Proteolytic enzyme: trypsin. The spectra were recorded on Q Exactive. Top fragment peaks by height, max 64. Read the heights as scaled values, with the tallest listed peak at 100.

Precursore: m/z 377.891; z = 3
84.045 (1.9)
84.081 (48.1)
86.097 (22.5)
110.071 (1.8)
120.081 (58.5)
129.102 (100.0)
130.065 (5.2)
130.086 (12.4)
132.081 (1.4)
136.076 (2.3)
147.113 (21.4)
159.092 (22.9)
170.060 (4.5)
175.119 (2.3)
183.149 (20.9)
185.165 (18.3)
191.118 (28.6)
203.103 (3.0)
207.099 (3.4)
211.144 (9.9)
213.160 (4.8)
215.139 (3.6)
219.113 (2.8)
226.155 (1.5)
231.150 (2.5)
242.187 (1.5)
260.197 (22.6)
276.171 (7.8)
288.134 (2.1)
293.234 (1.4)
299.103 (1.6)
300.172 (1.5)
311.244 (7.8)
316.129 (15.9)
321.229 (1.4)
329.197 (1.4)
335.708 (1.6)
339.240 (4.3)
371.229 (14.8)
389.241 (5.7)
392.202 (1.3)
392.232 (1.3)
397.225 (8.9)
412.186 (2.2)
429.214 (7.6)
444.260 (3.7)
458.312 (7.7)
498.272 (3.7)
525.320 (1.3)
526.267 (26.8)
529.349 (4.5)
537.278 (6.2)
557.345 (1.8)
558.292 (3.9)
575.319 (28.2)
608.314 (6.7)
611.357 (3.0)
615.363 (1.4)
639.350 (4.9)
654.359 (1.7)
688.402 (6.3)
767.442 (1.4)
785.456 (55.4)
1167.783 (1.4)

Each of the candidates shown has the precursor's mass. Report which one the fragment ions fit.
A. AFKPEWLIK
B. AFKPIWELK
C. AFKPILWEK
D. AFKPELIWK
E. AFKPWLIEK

Option B. In terms of matched b and y ions, the counts are 6 for A, 9 for B, 7 for C, 5 for D and 6 for E.

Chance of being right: 99%
Explained peaks:
- 147.113: y1
- 260.197: y2
- 389.241: y3
- 575.319: y4
- 688.402: y5
- 785.456: y6
- 219.113: b2
- 444.260: b4
- 557.345: b5
- 129.102: y1-H2O
- 130.086: y1-NH3
- 242.187: y2-H2O
- 371.229: y3-H2O
- 558.292: y4-NH3
- 767.442: y6-H2O
- 329.197: b3-H2O
- 191.118: a2
- 529.349: a5
- 183.149: int(PI-CO)
- 211.144: int(PI)
- 226.155: int(KP)
- 276.171: int(FK)
- 288.134: int(WE-CO)
- 300.172: int(IW)
- 316.129: int(WE)
- 339.240: int(KPI)
- 397.225: int(PIW)
- 429.214: int(IWE)
- 525.320: int(KPIW)
- 526.267: int(PIWE)
- 639.350: int(PIWEL)
- 84.045: Imm-E-H2O
- 84.081: Imm-K-NH3
- 86.097: Imm-L/I
- 120.081: Imm-F
- 159.092: Imm-W